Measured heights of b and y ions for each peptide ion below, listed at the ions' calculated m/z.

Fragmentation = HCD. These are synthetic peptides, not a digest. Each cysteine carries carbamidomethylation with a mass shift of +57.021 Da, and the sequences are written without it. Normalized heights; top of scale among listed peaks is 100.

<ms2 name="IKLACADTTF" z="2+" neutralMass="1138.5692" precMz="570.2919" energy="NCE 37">
<msms>
  <ion mz="166.086" rel_int="100" ion="y1+"/>
  <ion mz="242.186" rel_int="18" ion="b2+"/>
  <ion mz="267.134" rel_int="30" ion="y2+"/>
  <ion mz="355.270" rel_int="10" ion="b3+"/>
  <ion mz="386.705" rel_int="2" ion="b7++"/>
  <ion mz="426.307" rel_int="6" ion="b4+"/>
  <ion mz="586.338" rel_int="5" ion="b5+"/>
  <ion mz="657.375" rel_int="8" ion="b6+"/>
  <ion mz="772.402" rel_int="14" ion="b7+"/>
  <ion mz="873.450" rel_int="7" ion="b8+"/>
  <ion mz="974.498" rel_int="3" ion="b9+"/>
  <ion mz="1026.492" rel_int="2" ion="y9+"/>
</msms>
</ms2>

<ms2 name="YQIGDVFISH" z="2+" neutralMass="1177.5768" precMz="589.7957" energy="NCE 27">
<msms>
  <ion mz="156.077" rel_int="23" ion="y1+"/>
  <ion mz="243.109" rel_int="19" ion="y2+"/>
  <ion mz="292.129" rel_int="100" ion="b2+"/>
  <ion mz="356.193" rel_int="9" ion="y3+"/>
  <ion mz="405.213" rel_int="7" ion="b3+"/>
  <ion mz="462.235" rel_int="2" ion="b4+"/>
  <ion mz="503.261" rel_int="11" ion="y4+"/>
  <ion mz="508.264" rel_int="4" ion="y9++"/>
  <ion mz="577.262" rel_int="1" ion="b5+"/>
  <ion mz="602.330" rel_int="10" ion="y5+"/>
  <ion mz="717.357" rel_int="6" ion="y6+"/>
  <ion mz="774.378" rel_int="62" ion="y7+"/>
  <ion mz="823.398" rel_int="1" ion="b7+"/>
  <ion mz="887.462" rel_int="100" ion="y8+"/>
  <ion mz="1015.521" rel_int="2" ion="y9+"/>
  <ion mz="1023.515" rel_int="1" ion="b9+"/>
</msms>
</ms2>

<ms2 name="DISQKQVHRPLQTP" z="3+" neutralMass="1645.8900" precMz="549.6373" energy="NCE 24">
<msms>
  <ion mz="116.071" rel_int="75" ion="y1+"/>
  <ion mz="217.118" rel_int="28" ion="y2+"/>
  <ion mz="229.118" rel_int="9" ion="b2+"/>
  <ion mz="316.150" rel_int="1" ion="b3+"/>
  <ion mz="424.741" rel_int="1" ion="y7++"/>
  <ion mz="468.749" rel_int="2" ion="b8++"/>
  <ion mz="474.275" rel_int="1" ion="y8++"/>
  <ion mz="538.304" rel_int="13" ion="y9++"/>
  <ion mz="546.799" rel_int="12" ion="b9++"/>
  <ion mz="555.314" rel_int="3" ion="y5+"/>
  <ion mz="602.352" rel_int="5" ion="y10++"/>
  <ion mz="651.867" rel_int="6" ion="b11++"/>
  <ion mz="666.381" rel_int="3" ion="y11++"/>
  <ion mz="700.362" rel_int="2" ion="b6+"/>
  <ion mz="709.897" rel_int="49" ion="y12++"/>
  <ion mz="711.415" rel_int="2" ion="y6+"/>
  <ion mz="715.897" rel_int="66" ion="b12++"/>
  <ion mz="766.421" rel_int="100" ion="b13++"/>
  <ion mz="799.431" rel_int="1" ion="b7+"/>
  <ion mz="848.474" rel_int="1" ion="y7+"/>
</msms>
</ms2>

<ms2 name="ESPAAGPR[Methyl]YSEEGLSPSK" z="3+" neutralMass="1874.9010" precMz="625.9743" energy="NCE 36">
<msms>
  <ion mz="147.113" rel_int="21" ion="y1+"/>
  <ion mz="217.082" rel_int="8" ion="b2+"/>
  <ion mz="234.145" rel_int="24" ion="y2+"/>
  <ion mz="331.198" rel_int="100" ion="y3+"/>
  <ion mz="418.230" rel_int="34" ion="y4+"/>
  <ion mz="472.235" rel_int="3" ion="b9++"/>
  <ion mz="531.314" rel_int="3" ion="y5+"/>
  <ion mz="588.335" rel_int="11" ion="y6+"/>
  <ion mz="682.346" rel_int="18" ion="y12++"/>
  <ion mz="710.857" rel_int="51" ion="y13++"/>
  <ion mz="717.378" rel_int="8" ion="y7+"/>
  <ion mz="746.376" rel_int="79" ion="y14++"/>
  <ion mz="781.894" rel_int="80" ion="y15++"/>
  <ion mz="830.420" rel_int="36" ion="y16++"/>
  <ion mz="846.420" rel_int="5" ion="y8+"/>
  <ion mz="873.936" rel_int="1" ion="y17++"/>
  <ion mz="933.452" rel_int="3" ion="y9+"/>
  <ion mz="943.463" rel_int="4" ion="b9+"/>
  <ion mz="1096.516" rel_int="2" ion="y10+"/>
</msms>
</ms2>

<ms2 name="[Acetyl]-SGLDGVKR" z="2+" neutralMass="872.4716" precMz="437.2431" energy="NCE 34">
<msms>
  <ion mz="175.119" rel_int="26" ion="y1+"/>
  <ion mz="187.071" rel_int="2" ion="b2+"/>
  <ion mz="230.156" rel_int="11" ion="y4++"/>
  <ion mz="287.669" rel_int="14" ion="y5++"/>
  <ion mz="300.155" rel_int="5" ion="b3+"/>
  <ion mz="303.214" rel_int="10" ion="y2+"/>
  <ion mz="344.211" rel_int="11" ion="y6++"/>
  <ion mz="372.722" rel_int="29" ion="y7++"/>
  <ion mz="402.282" rel_int="5" ion="y3+"/>
  <ion mz="459.304" rel_int="67" ion="y4+"/>
  <ion mz="472.204" rel_int="1" ion="b5+"/>
  <ion mz="574.331" rel_int="100" ion="y5+"/>
  <ion mz="687.415" rel_int="7" ion="y6+"/>
  <ion mz="744.436" rel_int="18" ion="y7+"/>
</msms>
</ms2>

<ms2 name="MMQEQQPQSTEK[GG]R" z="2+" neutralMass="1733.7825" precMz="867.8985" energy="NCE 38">
<msms>
  <ion mz="175.119" rel_int="7" ion="y1+"/>
  <ion mz="263.088" rel_int="7" ion="b2+"/>
  <ion mz="391.147" rel_int="11" ion="b3+"/>
  <ion mz="417.257" rel_int="10" ion="y2+"/>
  <ion mz="480.249" rel_int="2" ion="y7++"/>
  <ion mz="520.189" rel_int="5" ion="b4+"/>
  <ion mz="546.299" rel_int="4" ion="y3+"/>
  <ion mz="647.347" rel_int="6" ion="y4+"/>
  <ion mz="648.248" rel_int="2" ion="b5+"/>
  <ion mz="734.379" rel_int="10" ion="y5+"/>
  <ion mz="862.438" rel_int="3" ion="y6+"/>
  <ion mz="959.490" rel_int="100" ion="y7+"/>
  <ion mz="1087.549" rel_int="15" ion="y8+"/>
  <ion mz="1215.608" rel_int="11" ion="y9+"/>
  <ion mz="1344.650" rel_int="10" ion="y10+"/>
</msms>
</ms2>

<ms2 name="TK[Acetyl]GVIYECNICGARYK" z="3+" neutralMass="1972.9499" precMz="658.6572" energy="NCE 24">
<msms>
  <ion mz="272.160" rel_int="19" ion="b2+"/>
  <ion mz="329.182" rel_int="4" ion="b3+"/>
  <ion mz="428.250" rel_int="5" ion="b4+"/>
  <ion mz="541.334" rel_int="2" ion="b5+"/>
  <ion mz="571.266" rel_int="2" ion="y9++"/>
  <ion mz="594.336" rel_int="3" ion="y5+"/>
  <ion mz="635.787" rel_int="3" ion="y10++"/>
  <ion mz="717.319" rel_int="11" ion="y11++"/>
  <ion mz="754.366" rel_int="7" ion="y6+"/>
  <ion mz="773.861" rel_int="23" ion="y12++"/>
  <ion mz="823.395" rel_int="8" ion="y13++"/>
  <ion mz="833.440" rel_int="1" ion="b7+"/>
  <ion mz="851.906" rel_int="100" ion="y14++"/>
  <ion mz="867.451" rel_int="1" ion="y7+"/>
  <ion mz="936.958" rel_int="4" ion="y15++"/>
  <ion mz="1107.514" rel_int="1" ion="b9+"/>
</msms>
</ms2>